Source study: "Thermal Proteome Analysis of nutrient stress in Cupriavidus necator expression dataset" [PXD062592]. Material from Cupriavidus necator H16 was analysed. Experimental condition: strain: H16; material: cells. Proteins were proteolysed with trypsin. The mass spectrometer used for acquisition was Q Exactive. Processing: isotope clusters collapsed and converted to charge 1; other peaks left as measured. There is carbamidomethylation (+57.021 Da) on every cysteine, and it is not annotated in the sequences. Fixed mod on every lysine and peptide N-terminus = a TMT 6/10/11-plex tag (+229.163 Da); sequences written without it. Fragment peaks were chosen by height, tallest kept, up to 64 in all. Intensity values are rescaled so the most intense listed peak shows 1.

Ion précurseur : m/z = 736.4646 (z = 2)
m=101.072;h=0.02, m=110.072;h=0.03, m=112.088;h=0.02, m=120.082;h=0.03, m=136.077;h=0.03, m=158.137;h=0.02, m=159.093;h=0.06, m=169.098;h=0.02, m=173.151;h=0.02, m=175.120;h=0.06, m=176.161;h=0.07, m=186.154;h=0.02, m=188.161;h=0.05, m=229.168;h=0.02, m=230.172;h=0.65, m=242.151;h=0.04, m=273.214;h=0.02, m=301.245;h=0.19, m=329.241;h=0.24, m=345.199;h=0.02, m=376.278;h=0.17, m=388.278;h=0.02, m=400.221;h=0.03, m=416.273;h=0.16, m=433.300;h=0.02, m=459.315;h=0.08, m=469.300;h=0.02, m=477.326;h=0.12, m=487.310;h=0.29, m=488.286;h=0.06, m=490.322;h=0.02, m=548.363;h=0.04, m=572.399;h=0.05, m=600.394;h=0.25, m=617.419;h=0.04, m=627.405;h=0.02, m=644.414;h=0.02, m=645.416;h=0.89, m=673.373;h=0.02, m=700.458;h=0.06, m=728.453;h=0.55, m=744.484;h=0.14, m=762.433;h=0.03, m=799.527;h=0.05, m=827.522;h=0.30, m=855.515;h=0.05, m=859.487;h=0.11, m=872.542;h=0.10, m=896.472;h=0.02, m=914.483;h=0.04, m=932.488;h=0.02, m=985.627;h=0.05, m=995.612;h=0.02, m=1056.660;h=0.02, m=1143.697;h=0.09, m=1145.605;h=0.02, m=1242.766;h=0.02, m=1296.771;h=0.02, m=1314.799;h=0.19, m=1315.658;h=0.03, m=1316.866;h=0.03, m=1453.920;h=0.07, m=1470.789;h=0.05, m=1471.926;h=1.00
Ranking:
- VSAIQVPATK (99%)
PTMs: only the fixed ones; Elemental formula: C61[13C]8H120N14[15N]2O18; Calculated monoisotopic mass: 1470.9176 Da; Share of listed intensity explained: 81%; Backbone bonds with an ion: 9 of 9; Residues whose order the peaks leave open: none
Interpreted peaks: 1471.926: precursor, 645.416: y4, 230.172: whole tag, 728.453: b5, 827.522: b6, 487.310: b3, 600.394: b4, 329.241: b1, 301.245: a1, 376.278: y1, 416.273: b2, 744.484: y5, 477.326: y2, 872.542: y6, 1143.697: y9, 459.315: a3, 700.458: a5, 572.399: a4, 799.527: a6, 855.515: y6-NH3, 985.627: y7, 548.363: y3, 242.151: internal-IQ, 400.221: internal-SAIQ, 627.405: y4-H2O, 469.300: b3-H2O, 1056.660: y8, 995.612: b8, 169.098: internal-PA, 101.072: imm Q, 388.278: a2